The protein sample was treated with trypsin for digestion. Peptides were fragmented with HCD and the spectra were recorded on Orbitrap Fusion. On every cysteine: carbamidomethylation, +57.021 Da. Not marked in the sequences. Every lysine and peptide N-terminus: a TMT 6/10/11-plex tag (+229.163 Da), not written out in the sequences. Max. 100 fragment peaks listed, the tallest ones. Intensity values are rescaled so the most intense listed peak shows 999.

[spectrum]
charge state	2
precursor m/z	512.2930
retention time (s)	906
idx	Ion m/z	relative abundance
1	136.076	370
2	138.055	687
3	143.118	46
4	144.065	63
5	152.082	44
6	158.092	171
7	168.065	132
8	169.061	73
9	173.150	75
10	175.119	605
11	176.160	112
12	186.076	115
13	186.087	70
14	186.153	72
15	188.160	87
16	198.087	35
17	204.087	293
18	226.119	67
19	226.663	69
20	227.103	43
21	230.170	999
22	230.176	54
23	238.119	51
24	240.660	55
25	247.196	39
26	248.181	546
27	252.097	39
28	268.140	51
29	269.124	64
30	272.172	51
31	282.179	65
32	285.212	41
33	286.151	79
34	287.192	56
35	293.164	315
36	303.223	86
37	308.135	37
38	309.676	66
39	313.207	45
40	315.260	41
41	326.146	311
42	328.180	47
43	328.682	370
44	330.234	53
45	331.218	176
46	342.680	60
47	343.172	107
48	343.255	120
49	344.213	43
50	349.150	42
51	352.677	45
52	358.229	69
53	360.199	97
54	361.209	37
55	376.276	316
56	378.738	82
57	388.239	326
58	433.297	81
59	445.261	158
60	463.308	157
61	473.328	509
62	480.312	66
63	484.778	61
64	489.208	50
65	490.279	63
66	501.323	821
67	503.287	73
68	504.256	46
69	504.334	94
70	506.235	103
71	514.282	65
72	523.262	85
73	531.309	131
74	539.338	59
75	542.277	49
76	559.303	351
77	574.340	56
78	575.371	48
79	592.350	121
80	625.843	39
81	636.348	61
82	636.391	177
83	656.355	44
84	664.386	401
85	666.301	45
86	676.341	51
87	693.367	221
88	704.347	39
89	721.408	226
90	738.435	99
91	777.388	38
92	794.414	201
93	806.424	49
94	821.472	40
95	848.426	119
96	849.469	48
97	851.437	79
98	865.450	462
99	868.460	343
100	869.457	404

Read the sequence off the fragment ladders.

Neutral precursor mass: 1022.571 Da, from m/z 512.2930 at charge 2+.

y series (read from the C-terminus; start 19.018, water plus a proton):
y1 175.119: +156.101 = R
y3 360.199: +185.080 = perhaps A + N, or G + Q (order unknown)
y4 523.262: +163.063 = Y
y5 636.348: +113.086 = L/I
y6 693.367: +57.019 = G
Going from the last y ion to the whole peptide (MH+): 330.21 = T with the terminal +229.16

b series, N-terminal end first, starting from the mass of a proton (1.007):
b1 331.218: +330.211 = T with the terminal +229.16
b2 388.239: +57.021 = G
b3 501.323: +113.084 = L/I
b4 664.386: +163.063 = Y
b5 721.408: +57.022 = G
b6 849.469: +128.061 = Q
End of the b ladder to MH+ - H2O: 156.10 = R

Answer: the peptide is TGLYGQR, with calculated mass 1022.571 Da. The masses do not tell L from I, so that choice is not read from the ladders.

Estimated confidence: very strong, 99%
Peak annotations:
y1 175.12
y3 360.20
y4 523.26
y5 636.35
y6 693.37
b1 331.22
b2 388.24
b3 501.32
b4 664.39
b5 721.41
b6 849.47
y1-17 158.09
y2-17 286.15
y3-17 343.17
y4-17 506.24
y6-17 676.34
a1 303.22
a3 473.33
a4 636.39
a6 821.47
precursor-18^2 503.29
internal YGQ 349.15
immonium Y 136.08
tag ion 230.17